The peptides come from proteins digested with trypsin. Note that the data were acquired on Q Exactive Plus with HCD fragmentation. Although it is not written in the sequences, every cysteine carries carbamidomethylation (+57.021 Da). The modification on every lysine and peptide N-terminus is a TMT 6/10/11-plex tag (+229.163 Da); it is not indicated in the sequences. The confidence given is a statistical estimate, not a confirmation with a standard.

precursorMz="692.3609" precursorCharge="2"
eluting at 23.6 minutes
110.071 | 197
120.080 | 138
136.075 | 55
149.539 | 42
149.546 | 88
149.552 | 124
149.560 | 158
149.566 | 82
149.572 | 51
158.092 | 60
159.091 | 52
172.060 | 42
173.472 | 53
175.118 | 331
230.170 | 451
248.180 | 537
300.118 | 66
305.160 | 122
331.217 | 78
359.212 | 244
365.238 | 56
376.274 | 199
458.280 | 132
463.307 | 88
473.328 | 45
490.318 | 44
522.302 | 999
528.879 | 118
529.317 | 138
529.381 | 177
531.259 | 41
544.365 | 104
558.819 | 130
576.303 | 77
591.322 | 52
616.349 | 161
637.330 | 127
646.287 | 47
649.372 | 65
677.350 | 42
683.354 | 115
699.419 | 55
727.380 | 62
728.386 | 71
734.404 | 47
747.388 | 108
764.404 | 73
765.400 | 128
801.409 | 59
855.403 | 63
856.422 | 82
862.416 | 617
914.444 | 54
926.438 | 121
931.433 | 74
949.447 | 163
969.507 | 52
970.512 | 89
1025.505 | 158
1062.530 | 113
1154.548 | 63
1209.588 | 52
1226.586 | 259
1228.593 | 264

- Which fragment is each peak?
  - y1+ +R, 175.118
- y4+ +SLF, 522.302
- y5+ +N[+0.9840], 637.330
- y7+ +SM, 855.403
- y8+ +A, 926.438
- y9+ +V, 1025.505
- b1+ +E, 359.212
- b2+ +V, 458.280
- b3+ +A, 529.317
- b4+ +S, 616.349
- b5+ +M, 747.388
- b6+ +N[+0.9840], 862.416
- b7+ +S, 949.447
- b8+ +L, 1062.530
- b9+ +F, 1209.588
- y1-NH3+, 158.092
- y2-NH3+, 305.160
- b7-H2O+, 931.433
- a1+, 331.217
- p-H2O++, 683.354
- Imm-F, 120.080
- intact tag, 230.170

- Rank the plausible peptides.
  1. EVASMN[+0.9840]SLFR [near certain]

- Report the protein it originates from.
  Lon protease homolog, mitochondrial (PIM1, G0S8D7, Chaetomium thermophilum), residues 383 to 392.

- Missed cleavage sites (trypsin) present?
  No.

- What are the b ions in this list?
  b1, b2, b3, b4, b5, b6, b7, b8 and b9.

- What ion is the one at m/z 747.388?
  m/z 747.388 is b5+: the first 5 residues (EVASM), charge 1+.